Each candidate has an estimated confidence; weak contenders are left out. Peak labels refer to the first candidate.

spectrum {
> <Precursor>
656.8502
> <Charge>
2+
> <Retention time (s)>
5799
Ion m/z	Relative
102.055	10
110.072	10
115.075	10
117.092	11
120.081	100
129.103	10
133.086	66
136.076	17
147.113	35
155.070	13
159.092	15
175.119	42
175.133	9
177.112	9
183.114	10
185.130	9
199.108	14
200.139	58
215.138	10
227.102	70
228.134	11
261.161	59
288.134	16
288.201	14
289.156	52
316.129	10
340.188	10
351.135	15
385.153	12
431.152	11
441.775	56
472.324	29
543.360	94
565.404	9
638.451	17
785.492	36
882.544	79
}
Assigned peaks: 175.119 = y1; 288.201 = y2; 472.324 = y4; 543.360 = y5; 785.492 = y7; 882.544 = y8; 441.775 = y8++; 316.129 = b3; 431.152 = b4; 288.134 = a3; 185.130 = internal IA; 199.108 = internal PE-CO; 227.102 = internal PE; 340.188 = internal PEI; 102.055 = imm(E); 120.081 = imm(F)
Call: (-17.03)-QGFDPEIAALIR
ID confidence: confident
Monoisotopic mass: 1311.6823 Da
Mass error: +2.7 ppm
Bond coverage: 7 of 11
Measured neutral mass: 1311.686 Da

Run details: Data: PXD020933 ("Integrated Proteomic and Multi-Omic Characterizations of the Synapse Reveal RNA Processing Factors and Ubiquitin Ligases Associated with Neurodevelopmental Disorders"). Species in the dataset: Homo sapiens and Mus musculus. Recorded for this sample: strain: hiPSC-derived induced neurons; material: induced neurons; time: 3 weeks; extract: postsynaptic density fraction. Digestion of the proteins employed trypsin. Acquisition: HCD on Q Exactive.